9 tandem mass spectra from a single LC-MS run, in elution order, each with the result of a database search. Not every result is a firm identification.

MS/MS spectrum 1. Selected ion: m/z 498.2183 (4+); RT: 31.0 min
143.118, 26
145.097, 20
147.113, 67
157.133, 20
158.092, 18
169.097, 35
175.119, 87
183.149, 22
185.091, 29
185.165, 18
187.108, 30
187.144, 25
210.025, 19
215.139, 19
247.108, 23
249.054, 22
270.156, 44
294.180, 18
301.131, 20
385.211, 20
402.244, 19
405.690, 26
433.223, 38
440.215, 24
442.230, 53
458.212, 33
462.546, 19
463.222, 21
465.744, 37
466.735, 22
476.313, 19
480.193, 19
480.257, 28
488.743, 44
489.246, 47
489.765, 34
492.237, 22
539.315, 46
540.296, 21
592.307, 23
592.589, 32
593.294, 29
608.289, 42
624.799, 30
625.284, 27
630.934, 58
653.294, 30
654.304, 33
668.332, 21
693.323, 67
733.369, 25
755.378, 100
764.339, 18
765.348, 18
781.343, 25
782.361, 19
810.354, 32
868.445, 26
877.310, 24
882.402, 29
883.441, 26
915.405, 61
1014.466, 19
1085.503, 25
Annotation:
175.119	y1
402.244	y3
539.315	y4
270.156	y4++
755.378	y6
915.405	y7
458.212	y7++
1014.466	y8
1085.503	y9
624.799	y10++
693.323	y11++
462.546	y11+++
592.589	y14+++
630.934	y15+++
158.092	y1-NH3
187.108	a2
Sequence: VDC[+57.0215]TQ[+0.9840]HYAVC[+57.0215]SEHQVR (fairly high)
Modifications: carbamidomethylation on C3, deamidation on Q5 and carbamidomethylation on C10
Order not shown by the fragments: C3-Q5, S11-E12, Q14-V15

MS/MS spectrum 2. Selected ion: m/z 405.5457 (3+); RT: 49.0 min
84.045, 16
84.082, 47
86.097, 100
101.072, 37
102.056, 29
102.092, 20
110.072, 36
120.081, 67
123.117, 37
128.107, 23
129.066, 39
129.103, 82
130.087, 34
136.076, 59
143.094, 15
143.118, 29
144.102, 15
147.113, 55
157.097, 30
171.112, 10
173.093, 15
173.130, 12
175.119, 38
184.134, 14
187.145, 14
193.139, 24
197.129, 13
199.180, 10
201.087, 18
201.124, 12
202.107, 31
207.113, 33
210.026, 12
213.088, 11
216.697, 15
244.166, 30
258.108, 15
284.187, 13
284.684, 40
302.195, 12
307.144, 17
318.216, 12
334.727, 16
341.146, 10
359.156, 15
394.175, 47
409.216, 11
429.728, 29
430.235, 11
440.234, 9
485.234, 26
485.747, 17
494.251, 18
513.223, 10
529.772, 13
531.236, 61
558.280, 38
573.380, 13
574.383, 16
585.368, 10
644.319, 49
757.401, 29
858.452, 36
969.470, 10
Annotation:
147.113	y1
307.144	y2
394.175	y3
531.236	y4
644.319	y5
757.401	y6
858.452	y7
429.728	y7++
494.251	y8++
529.772	y9++
558.280	y10++
157.097	b2
130.087	y1-NH3
513.223	y4-H2O
129.103	a2
101.072	internal-GA-CO
129.066	internal-GA
173.093	internal-AE-CO
201.087	internal-AE
258.108	internal-GAE
359.156	internal-GAET
84.045	imm(E-H2O)
84.082	imm(K-NH3)
86.097	imm(L/I)
102.056	imm(E)
110.072	imm(H)
Sequence: VGAETLLHSC[+57.0215]K (high)
Modifications: carbamidomethylation on C10
Order not shown by the fragments: none

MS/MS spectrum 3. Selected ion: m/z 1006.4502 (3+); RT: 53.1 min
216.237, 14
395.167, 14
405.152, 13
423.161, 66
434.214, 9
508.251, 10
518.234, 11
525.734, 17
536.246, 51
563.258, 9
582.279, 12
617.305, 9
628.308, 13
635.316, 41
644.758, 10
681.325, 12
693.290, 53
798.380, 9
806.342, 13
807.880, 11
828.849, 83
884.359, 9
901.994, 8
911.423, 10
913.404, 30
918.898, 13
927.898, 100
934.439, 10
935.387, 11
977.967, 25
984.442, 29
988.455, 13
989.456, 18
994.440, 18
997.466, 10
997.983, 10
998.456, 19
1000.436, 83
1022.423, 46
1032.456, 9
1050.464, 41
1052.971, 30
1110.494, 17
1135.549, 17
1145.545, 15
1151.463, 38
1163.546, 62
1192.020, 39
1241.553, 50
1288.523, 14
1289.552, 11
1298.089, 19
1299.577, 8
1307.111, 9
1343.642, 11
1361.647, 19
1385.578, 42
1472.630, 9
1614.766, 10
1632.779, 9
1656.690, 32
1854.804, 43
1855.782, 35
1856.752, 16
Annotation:
434.214	y3
563.258	y4
806.342	y6
935.387	y7
1022.423	y8
1151.463	y9
1288.523	y10
644.758	y10++
1385.578	y11
693.290	y11++
1656.690	y14
828.849	y14++
1854.804	y16
927.898	y16++
984.442	y17++
1052.971	y18++
1110.494	y19++
1192.020	y20++
1241.553	y21++
1298.089	y22++
911.423	y23+++
423.161	b4
536.246	b5
635.316	b6
798.380	b7
913.404	b8
1050.464	b9
525.734	b9++
1163.546	b10
582.279	b10++
1361.647	b12
681.325	b12++
1632.779	b15
998.456	b18++
395.167	y6-NH3++
918.898	y16-H2O++
405.152	b4-H2O
518.234	b5-H2O
617.305	b6-H2O
1032.456	b9-H2O
1145.545	b10-H2O
1343.642	b12-H2O
1614.766	b15-H2O
807.880	b15-H2O++
989.456	b18-H2O++
508.251	a5
1135.549	a10
1000.436	precursor-H2O+++
Sequence: [+42.0106]-EGGHIVYDHLPTPSSPHESENEEC[+57.0215]VR (low)

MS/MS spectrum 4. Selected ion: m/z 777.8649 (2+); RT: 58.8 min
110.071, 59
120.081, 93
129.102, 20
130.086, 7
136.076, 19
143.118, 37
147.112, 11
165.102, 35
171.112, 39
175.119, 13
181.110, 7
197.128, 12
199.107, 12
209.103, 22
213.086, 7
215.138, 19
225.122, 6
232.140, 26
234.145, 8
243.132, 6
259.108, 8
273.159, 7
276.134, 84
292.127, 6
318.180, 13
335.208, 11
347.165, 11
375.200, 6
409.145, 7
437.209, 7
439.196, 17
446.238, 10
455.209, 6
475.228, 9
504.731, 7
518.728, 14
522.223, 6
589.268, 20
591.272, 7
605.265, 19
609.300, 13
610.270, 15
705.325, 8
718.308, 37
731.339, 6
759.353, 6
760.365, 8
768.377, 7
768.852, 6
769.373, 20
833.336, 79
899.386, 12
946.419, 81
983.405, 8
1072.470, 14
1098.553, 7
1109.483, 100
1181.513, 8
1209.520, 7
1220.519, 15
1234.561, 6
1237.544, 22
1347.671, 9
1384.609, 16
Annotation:
175.119	y1
347.165	y2
475.228	y3
589.268	y4
718.308	y5
833.336	y6
946.419	y7
1109.483	y8
1237.544	y9
1384.609	y10
171.112	b2
318.180	b3
446.238	b4
609.300	b5
1220.519	y9-NH3
610.270	y9-H2O++
143.118	a2
768.852	precursor-H2O++
276.134	internal-FQ
292.127	internal-QY
375.200	internal-VFQ
439.196	internal-FQY
120.081	imm(F)
136.076	imm(Y)
Sequence: AVFQYIDENQD[+57.0215]R (medium)

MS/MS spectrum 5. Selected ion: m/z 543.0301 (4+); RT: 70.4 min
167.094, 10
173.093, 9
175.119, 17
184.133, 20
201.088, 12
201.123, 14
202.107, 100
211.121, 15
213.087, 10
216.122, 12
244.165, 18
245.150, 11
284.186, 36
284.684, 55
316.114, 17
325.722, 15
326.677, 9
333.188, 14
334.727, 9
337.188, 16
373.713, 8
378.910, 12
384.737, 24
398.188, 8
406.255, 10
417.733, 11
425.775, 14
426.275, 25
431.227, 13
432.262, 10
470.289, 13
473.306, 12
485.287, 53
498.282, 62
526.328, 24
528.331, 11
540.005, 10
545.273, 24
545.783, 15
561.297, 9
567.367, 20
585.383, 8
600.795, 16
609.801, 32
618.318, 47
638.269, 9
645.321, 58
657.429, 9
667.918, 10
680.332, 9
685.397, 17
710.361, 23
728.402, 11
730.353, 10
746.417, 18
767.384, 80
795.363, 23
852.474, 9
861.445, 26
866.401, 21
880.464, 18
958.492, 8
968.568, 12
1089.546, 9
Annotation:
175.119	y1
333.188	y3
432.262	y4
561.297	y5
618.318	y6
746.417	y7
373.713	y7++
861.445	y8
431.227	y8++
1089.546	y10
545.273	y10++
609.801	y11++
645.321	y12++
958.492	y18++
498.282	b4
710.361	b6
767.384	b7
880.464	b8
728.402	y7-H2O
600.795	y11-H2O++
470.289	a4
852.474	a8
316.114	internal-AED
Sequence: [+26.0157]-ARPFPDGLAEDIDKGEVSAR (medium)

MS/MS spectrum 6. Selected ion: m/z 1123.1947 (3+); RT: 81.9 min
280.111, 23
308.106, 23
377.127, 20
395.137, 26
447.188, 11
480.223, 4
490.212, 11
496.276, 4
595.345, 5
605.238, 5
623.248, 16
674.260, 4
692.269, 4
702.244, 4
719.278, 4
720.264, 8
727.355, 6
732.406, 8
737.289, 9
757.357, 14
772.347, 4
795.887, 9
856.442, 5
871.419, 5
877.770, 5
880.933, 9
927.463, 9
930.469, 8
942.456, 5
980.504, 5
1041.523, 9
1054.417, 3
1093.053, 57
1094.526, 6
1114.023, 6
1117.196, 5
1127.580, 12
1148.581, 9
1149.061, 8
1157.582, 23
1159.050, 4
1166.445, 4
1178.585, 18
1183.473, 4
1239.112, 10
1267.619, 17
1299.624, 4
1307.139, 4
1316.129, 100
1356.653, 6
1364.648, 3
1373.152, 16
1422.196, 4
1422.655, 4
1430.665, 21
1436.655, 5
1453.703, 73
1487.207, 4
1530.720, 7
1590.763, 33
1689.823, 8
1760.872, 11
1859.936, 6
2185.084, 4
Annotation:
757.357	y8
927.463	y10
1127.580	y12
1299.624	y14
1356.653	y15
1453.703	y16
727.355	y16++
1590.763	y17
795.887	y17++
1689.823	y18
1760.872	y19
880.933	y19++
1859.936	y20
930.469	y20++
2185.084	y23
1093.053	y23++
1157.582	y24++
1239.112	y25++
1267.619	y26++
1316.129	y27++
1373.152	y28++
1430.665	y29++
1487.207	y30++
1530.720	y31++
308.106	b2
395.137	b3
623.248	b5
737.289	b6
1054.417	b9
1183.473	b10
1436.655	y16-NH3
1148.581	y24-H2O++
1149.061	y24-NH3++
1307.139	y27-H2O++
1364.648	y28-NH3++
377.127	b3-H2O
490.212	b4-H2O
605.238	b5-H2O
719.278	b6-H2O
720.264	b6-NH3
1166.445	b10-NH3
280.111	a2
1117.196	precursor-H2O+++
447.188	internal-PGYE
496.276	internal-PEVVA
595.345	internal-PEVVAV
Sequence: C[+57.0215]FSIDNPGYEPEVVAVHPGGDTVAVGGTD[-18.0106]GNVR (low) / C[+57.0215]FSIDNPGYEPEVVAVHPGGDTVAVGGT[-18.0106]DGNVR (very low)
The peaks do not settle the modification site.

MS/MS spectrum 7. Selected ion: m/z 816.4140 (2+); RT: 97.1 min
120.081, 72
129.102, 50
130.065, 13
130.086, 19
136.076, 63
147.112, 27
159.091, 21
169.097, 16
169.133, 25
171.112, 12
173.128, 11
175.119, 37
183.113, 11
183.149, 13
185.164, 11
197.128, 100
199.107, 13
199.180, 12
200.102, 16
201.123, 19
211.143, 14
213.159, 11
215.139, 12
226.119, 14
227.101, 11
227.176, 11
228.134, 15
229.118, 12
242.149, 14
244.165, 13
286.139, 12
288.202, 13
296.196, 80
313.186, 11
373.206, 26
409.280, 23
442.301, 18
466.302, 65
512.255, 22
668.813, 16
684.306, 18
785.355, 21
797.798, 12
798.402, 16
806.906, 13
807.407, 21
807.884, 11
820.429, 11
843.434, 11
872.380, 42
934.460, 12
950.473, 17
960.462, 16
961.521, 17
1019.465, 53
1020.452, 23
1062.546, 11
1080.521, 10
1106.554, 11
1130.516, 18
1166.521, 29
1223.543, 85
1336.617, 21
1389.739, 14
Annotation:
175.119	y1
512.255	y4
684.306	y6
785.355	y7
872.380	y8
1166.521	y10
1223.543	y11
1336.617	y12
668.813	y12++
197.128	b2
296.196	b3
409.280	b4
466.302	b5
169.133	a2
807.407	precursor-H2O++
171.112	internal-LG
185.164	internal-VL-CO
213.159	internal-VL
120.081	imm(F)
Sequence: [+26.0157]-LGVLGFFSTGDEHAR (fairly high)
Modifications: an acetaldehyde adduct on the N-terminus
Order not shown by the fragments: L1-G2, G10-D11, E12-A14

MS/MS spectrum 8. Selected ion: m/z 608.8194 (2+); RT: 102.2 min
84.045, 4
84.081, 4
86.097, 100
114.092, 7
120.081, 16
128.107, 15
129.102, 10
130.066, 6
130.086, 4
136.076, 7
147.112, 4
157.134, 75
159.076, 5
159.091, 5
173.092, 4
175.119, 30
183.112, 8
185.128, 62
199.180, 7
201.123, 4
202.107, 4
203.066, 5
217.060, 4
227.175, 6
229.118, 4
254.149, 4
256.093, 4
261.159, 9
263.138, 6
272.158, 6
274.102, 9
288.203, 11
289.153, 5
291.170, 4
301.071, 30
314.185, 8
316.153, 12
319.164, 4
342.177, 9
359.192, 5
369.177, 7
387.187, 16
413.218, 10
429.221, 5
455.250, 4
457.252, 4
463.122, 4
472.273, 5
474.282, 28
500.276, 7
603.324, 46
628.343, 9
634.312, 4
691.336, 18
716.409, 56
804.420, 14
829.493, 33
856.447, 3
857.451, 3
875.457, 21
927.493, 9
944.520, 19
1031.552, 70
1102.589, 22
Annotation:
175.119	y1
289.153	y5++
634.312	y6
691.336	y7
804.420	y8
875.457	y9
413.218	b3
927.493	b9
857.451	y9-H2O
128.107	a1
314.185	a2
86.097	imm(L/I)
159.091	imm(W)
Sequence: [+42.0106]-IWALGGVTSDR (medium)

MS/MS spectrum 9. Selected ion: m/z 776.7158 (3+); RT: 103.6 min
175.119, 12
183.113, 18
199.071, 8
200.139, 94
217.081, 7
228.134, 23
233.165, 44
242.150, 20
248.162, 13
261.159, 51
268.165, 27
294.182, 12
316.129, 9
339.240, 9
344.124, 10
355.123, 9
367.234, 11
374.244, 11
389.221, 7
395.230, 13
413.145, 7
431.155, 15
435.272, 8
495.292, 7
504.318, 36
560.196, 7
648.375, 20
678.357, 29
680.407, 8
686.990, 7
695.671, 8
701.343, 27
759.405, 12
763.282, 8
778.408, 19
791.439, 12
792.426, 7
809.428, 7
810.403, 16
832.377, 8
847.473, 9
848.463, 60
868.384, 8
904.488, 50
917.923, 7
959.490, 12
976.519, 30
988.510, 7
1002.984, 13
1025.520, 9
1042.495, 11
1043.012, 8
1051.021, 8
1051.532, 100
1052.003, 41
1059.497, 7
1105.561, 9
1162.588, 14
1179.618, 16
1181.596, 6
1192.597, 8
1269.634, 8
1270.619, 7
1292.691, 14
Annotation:
248.162	y2
395.230	y3
680.407	y6
809.428	y7
1025.520	y9
1269.634	y11
1051.021	y19++
228.134	b2
495.292	b5
1059.497	b10
791.439	y7-H2O
792.426	y7-NH3
1042.495	b10-NH3
200.139	a2
Sequence: NLPGLVQEGEPFSEEATLFTK + a sodium ion in place of a proton (+21.982 Da) (site open) (low)

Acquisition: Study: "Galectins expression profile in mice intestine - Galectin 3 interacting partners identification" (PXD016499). Taxonomy: Mus musculus. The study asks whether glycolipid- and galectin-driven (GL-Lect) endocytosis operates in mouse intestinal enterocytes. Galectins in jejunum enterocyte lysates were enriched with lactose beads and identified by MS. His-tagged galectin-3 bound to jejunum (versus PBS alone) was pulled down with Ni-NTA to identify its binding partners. For digestion, trypsin was used. Peptide fragmentation: HCD.